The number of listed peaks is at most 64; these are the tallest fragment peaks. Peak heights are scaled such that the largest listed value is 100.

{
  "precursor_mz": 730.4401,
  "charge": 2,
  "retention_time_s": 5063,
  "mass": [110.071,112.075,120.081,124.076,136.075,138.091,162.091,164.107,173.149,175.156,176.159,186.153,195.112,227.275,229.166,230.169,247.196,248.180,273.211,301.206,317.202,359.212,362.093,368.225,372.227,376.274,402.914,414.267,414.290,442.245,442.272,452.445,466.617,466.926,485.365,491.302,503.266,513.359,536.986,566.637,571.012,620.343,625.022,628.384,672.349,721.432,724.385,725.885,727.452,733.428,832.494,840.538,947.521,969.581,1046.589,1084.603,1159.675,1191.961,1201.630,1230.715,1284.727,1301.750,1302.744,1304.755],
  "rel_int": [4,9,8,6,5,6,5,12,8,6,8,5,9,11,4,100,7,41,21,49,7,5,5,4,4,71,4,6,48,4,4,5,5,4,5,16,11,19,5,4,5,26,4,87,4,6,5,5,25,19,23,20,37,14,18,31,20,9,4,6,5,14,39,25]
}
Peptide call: (tmt)-ALVDVIEDK(tmt)
Confidence in the match: 70%
Could also be: (tmt)-ALVDVLEDK(tmt) (confidence 25%)
The sequence fits with Ile and with Leu.
Fragment annotation (first sequence):
230.17 cleaved tag
273.21 a1
301.21 b1
376.27 y1
414.29 b2
485.37 a3
491.30 y2
513.36 b3
620.34 y3
628.38 b4
721.43 parent-18^2
727.45 b5
733.43 y4
832.49 y5
840.54 b6
947.52 y6
969.58 b7
1046.59 y7
1084.60 b8
1159.68 y8

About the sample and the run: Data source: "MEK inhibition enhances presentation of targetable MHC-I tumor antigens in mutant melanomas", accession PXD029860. The biological material was derived from Homo sapiens. Conditions of this sample: strain: SK-MEL-28; material: melanoma cells. Peptides were produced with trypsin as the protease. Instrument = Orbitrap Exploris 480; fragmentation = HCD.